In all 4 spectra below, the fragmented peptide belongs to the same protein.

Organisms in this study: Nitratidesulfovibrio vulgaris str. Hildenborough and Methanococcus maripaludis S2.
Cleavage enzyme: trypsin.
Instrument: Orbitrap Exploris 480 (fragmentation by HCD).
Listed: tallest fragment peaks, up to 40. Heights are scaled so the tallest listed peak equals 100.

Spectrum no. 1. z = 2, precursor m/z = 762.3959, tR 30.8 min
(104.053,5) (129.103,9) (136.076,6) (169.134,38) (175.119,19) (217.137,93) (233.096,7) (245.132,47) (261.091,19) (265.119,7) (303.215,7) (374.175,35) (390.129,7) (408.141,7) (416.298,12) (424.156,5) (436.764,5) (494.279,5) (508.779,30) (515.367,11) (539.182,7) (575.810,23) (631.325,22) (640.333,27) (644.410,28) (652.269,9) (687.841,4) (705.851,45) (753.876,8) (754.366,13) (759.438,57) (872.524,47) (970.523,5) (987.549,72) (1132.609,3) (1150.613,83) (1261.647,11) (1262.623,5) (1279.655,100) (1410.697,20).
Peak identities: 175.119 (y1) | 303.215 (y2) | 416.298 (y3) | 515.367 (y4) | 644.410 (y5) | 759.438 (y6) | 872.524 (y7) | 436.764 (y7++) | 987.549 (y8) | 494.279 (y8++) | 1150.613 (y9) | 575.810 (y9++) | 1279.655 (y10) | 640.333 (y10++) | 1410.697 (y11) | 705.851 (y11++) | 245.132 (b2) | 374.175 (b3) | 652.269 (b5) | 970.523 (y8-NH3) | 1132.609 (y9-H2O) | 1261.647 (y10-H2O) | 1262.623 (y10-NH3) | 631.325 (y10-H2O++) | 217.137 (a2) | 753.876 (precursor-NH3++) | 233.096 (int(ME-CO)) | 261.091 (int(ME)) | 390.129 (int(EYD-H2O)) | 408.141 (int(EYD)) | 424.156 (int(MEY)) | 539.182 (int(MEYD)) | 104.053 (immonium M) | 136.076 (immonium Y)
Proposed sequence: IMEYDIDEVLKR
Chance of being right: 0.99

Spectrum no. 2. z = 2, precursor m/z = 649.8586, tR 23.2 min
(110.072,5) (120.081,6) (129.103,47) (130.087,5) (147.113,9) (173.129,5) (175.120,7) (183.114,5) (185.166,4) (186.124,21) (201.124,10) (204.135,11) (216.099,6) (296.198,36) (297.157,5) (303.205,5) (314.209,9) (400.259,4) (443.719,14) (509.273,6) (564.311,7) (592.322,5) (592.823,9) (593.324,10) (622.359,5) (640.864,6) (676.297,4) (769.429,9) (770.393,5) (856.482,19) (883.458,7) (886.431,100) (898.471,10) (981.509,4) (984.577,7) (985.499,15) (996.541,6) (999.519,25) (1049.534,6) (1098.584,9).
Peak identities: 175.120 (y1) | 676.297 (y5) | 886.431 (y7) | 443.719 (y7++) | 985.499 (y8) | 1098.584 (y9) | 201.124 (b2) | 314.209 (b3) | 183.114 (b2-H2O) | 296.198 (b3-H2O) | 173.129 (a2)
Proposed sequence: VTIVPINEEER
Chance of being right: 0.99

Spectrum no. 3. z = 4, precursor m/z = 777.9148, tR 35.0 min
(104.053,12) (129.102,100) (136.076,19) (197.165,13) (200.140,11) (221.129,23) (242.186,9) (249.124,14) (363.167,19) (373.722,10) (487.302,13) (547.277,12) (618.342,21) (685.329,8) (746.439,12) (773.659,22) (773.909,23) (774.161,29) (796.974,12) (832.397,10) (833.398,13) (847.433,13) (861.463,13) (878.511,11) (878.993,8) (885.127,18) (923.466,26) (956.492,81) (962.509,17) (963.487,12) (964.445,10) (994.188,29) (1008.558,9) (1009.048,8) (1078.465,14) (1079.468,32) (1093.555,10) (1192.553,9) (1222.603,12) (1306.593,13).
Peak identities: 487.302 (y4) | 618.342 (y5) | 746.439 (y6) | 373.722 (y6++) | 861.463 (y7) | 962.509 (y8) | 1093.555 (y9) | 547.277 (y9++) | 1222.603 (y10) | 847.433 (y21+++) | 885.127 (y22+++) | 923.466 (y23+++) | 956.492 (y24+++) | 994.188 (y25+++) | 242.186 (b2) | 796.974 (b14++) | 878.511 (b15++) | 1008.558 (b17++) | 773.659 (precursor-NH3++++) | 104.053 (immonium M) | 136.076 (immonium Y) | 773.909 (precursor-NH3++++ isotope) | 774.161 (precursor-NH3++++ 2nd isotope)
Proposed sequence: KIVDLTVLRPESLQYMEMTDKMAIQR
Chance of being right: 0.99

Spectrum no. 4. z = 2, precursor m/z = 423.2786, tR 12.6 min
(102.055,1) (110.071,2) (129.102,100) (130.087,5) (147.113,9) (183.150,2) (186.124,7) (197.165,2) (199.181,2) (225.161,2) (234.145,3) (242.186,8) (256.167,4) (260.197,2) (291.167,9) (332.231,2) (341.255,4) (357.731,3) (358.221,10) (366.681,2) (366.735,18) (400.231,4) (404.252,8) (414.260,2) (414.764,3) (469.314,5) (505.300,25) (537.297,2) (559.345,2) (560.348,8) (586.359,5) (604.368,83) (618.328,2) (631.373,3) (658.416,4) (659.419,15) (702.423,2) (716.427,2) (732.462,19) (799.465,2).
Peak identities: 147.113 (y1) | 234.145 (y2) | 291.167 (y3) | 404.252 (y4) | 505.300 (y5) | 604.368 (y6) | 732.462 (y7) | 366.735 (y7++) | 242.186 (b2) | 341.255 (b3) | 129.102 (y1-H2O) | 130.087 (y1-NH3) | 586.359 (y6-H2O) | 357.731 (y7-H2O++) | 358.221 (y7-NH3++) | 225.161 (b2-NH3) | 414.764 (precursor-NH3++)
Proposed sequence: LKVTLGSK
Chance of being right: 0.99

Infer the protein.
DZANK-type domain-containing protein (MMP1261, Q6LXT6, Methanococcus maripaludis).

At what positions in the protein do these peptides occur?
VTIVPINEEER (2-12), KIVDLTVLRPESLQYMEMTDKMAIQR (33-58), IMEYDIDEVLKR (66-77), LKVTLGSK (86-93).

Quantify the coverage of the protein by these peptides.
Residues covered: 57; residues in the protein: 190; coverage: 30%.